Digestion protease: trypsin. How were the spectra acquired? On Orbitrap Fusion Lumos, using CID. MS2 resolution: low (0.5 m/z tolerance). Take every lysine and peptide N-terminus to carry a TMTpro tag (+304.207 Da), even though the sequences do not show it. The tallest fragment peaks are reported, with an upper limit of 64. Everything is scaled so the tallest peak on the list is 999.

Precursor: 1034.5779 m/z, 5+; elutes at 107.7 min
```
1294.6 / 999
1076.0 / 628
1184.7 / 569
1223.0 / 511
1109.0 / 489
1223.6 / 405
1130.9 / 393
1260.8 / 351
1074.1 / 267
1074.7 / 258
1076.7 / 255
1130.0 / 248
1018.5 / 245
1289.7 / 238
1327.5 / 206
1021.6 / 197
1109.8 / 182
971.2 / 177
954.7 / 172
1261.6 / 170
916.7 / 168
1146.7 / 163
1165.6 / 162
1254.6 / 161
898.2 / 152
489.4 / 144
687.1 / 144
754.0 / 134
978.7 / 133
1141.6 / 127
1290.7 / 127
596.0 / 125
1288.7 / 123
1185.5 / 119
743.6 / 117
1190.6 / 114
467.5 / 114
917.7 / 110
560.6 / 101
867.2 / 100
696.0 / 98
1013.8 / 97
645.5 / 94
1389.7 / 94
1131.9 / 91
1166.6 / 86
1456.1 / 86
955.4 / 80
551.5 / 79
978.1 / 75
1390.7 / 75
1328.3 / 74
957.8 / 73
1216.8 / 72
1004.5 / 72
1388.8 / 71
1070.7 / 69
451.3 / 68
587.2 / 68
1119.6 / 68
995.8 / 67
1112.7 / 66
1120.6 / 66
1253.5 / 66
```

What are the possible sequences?
AISNNEADAVTLDGGLVYEAGLKPNNLKPVVAEFHGTK 0.99

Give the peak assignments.
451.3: y(1); 489.4: b(2); 1021.6: y(20) 3+; 1076.0: y(21) 3+; 1076.7: y(7)-NH3; 1109.0: y(22) 3+; 1119.6: b(8); 1146.7: y(23) 3+; 1165.6: y(24) 3+; 1184.7: y(25) 3+; 1190.6: b(9); 1223.0: y(26) 3+; 1260.8: y(27) 3+; 1289.7: b(10); 1290.7: b(10) isotope; 1388.8: y(10); 1456.1: b(23) 2+ or y(33) 3+

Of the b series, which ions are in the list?
b2, b8, b9 and b10.